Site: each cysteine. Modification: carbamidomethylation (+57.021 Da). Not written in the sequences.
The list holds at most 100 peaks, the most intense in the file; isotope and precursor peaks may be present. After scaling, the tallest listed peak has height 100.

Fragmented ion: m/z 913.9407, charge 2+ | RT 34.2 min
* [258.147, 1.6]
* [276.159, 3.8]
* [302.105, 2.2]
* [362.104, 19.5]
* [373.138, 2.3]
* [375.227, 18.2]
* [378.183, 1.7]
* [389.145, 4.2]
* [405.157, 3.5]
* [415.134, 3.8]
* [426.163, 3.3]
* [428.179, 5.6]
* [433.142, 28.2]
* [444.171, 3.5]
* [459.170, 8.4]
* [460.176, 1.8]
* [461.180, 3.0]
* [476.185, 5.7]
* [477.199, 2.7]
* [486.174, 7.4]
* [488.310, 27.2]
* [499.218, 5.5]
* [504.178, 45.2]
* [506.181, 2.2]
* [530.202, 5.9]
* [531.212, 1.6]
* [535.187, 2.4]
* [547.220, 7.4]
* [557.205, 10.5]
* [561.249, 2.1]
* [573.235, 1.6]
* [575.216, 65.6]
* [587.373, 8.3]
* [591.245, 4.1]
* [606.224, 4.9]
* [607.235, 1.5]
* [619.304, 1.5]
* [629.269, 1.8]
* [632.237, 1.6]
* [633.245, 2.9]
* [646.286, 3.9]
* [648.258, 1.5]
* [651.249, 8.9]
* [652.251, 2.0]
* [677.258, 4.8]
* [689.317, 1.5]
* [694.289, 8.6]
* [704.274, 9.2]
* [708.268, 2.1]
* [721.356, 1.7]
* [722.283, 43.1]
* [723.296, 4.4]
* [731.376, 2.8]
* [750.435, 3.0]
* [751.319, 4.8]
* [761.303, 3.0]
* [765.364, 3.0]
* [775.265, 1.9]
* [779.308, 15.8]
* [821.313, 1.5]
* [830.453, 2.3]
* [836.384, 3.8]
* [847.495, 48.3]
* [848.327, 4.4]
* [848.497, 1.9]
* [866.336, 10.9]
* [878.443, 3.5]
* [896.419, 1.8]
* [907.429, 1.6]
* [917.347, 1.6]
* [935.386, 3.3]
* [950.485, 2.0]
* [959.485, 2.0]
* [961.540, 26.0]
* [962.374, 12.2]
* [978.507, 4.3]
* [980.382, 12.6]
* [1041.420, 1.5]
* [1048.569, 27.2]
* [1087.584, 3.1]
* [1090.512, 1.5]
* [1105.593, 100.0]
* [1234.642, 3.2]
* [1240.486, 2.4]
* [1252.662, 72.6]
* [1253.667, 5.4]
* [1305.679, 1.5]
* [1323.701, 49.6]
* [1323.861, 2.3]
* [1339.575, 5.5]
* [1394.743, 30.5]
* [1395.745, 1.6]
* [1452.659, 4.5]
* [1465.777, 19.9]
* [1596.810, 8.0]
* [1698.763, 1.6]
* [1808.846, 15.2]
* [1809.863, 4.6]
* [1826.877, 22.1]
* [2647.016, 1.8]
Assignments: 276.16 = y_2 | 375.23 = y_3 | 488.31 = y_4 | 587.37 = y_5 | 750.44 = y_6 | 847.50 = y_7 | 961.54 = y_8 | 1048.57 = y_9 | 1105.59 = y_10 | 1252.66 = y_11 | 1323.70 = y_12 | 1394.74 = y_13 | 1465.78 = y_14 | 1596.81 = y_15 | 362.10 = b_3 | 433.14 = b_4 | 504.18 = b_5 | 575.22 = b_6 | 722.28 = b_7 | 779.31 = b_8 | 866.34 = b_9 | 980.38 = b_10 | 1240.49 = b_12 | 1339.58 = b_13 | 1452.66 = b_14 | 258.15 = y_2-H2O | 1087.58 = y_10-H2O | 1234.64 = y_11-H2O | 1305.68 = y_12-H2O | 415.13 = b_4-H2O | 486.17 = b_5-H2O | 557.21 = b_6-H2O | 704.27 = b_7-H2O | 761.30 = b_8-H2O | 848.33 = b_9-H2O | 962.37 = b_10-H2O | 476.19 = a_5 | 547.22 = a_6 | 694.29 = a_7 | 1826.88 = precursor | 848.50 = y_7 M+1 | 1253.67 = y_11 M+1 | 1395.75 = y_13 M+1
Proposed peptide: DDMAAAFGSNPYVIVEK (confidence 0.99)
Mods: none
Theoretical neutral mass: 1825.8557 Da
Share of listed intensity explained: 82%
Bond coverage: 14 of 16
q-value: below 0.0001
Neutral mass: 1825.867 Da
Stretches of unproven order: E16-K17

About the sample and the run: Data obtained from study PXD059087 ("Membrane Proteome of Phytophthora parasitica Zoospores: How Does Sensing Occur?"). Organism: Phytophthora nicotianae. Recorded for this sample: material: zoospore flagella membrane fraction; time: zoospore stage; medium: V8 liquid medium, then 2% water agar for 7 days, zoospores released in water; extract: membrane-enriched (Mem-PER), SDS-PAGE gel band in-gel tryptic digest. Digestion was done with trypsin. The instrument in this experiment was timsTOF Pro.